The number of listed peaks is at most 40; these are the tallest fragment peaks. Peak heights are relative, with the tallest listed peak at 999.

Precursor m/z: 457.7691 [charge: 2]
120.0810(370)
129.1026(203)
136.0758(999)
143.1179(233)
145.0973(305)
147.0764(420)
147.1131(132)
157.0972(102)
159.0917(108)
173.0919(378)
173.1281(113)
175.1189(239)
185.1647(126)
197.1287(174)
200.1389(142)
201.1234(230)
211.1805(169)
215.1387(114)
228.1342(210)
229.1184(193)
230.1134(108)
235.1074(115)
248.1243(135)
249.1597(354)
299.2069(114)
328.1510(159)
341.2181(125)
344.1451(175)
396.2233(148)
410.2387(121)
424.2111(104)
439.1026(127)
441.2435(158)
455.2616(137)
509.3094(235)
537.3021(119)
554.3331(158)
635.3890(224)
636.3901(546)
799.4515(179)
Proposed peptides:
1) VGGINLLTAG	firm, 99%
Theoretical neutral mass: 913.5233 Da; Mass error: +0.4 ppm; Bonds covered: 5 of 9; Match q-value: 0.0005; Protein match: Electrogenic aspartate/glutamate antiporter SLC25A12, mitochondrial (Slc25a12, Q8BH59); Position in protein: 516-525; Measured neutral mass: 913.524 Da
What each peak is:
120.0810(370) [?]
129.1026(203) [a2]
136.0758(999) [?]
143.1179(233) [?]
145.0973(305) [?]
147.0764(420) [y2]
147.1131(132) [?]
157.0972(102) [b2]
159.0917(108) [?]
173.0919(378) [?]
173.1281(113) [?]
175.1189(239) [?]
185.1647(126) [?]
197.1287(174) [?]
200.1389(142) [?]
201.1234(230) [?]
211.1805(169) [?]
215.1387(114) [?]
228.1342(210) [?]
229.1184(193) [?]
230.1134(108) [y3-H2O]
235.1074(115) [?]
248.1243(135) [y3]
249.1597(354) [?]
299.2069(114) [?]
328.1510(159) [?]
341.2181(125) [?]
344.1451(175) [?]
396.2233(148) [?]
410.2387(121) [?]
424.2111(104) [?]
439.1026(127) [?]
441.2435(158) [b5]
455.2616(137) [?]
509.3094(235) [?]
537.3021(119) [b6-NH3]
554.3331(158) [b6]
635.3890(224) [?]
636.3901(546) [?]
799.4515(179) [?]

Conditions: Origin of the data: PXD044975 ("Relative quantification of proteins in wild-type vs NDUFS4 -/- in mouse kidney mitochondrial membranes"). Organism: Mus musculus. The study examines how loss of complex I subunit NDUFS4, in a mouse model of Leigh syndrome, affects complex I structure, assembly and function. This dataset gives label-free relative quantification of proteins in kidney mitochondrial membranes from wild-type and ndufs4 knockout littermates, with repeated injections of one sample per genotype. Recorded for this sample: material: kidney mitochondrial membranes; genotype: wild type; health: healthy; time: age 4-5 weeks. The protease here was trypsin. The instrument was Q Exactive HF, and the fragmentation method was HCD.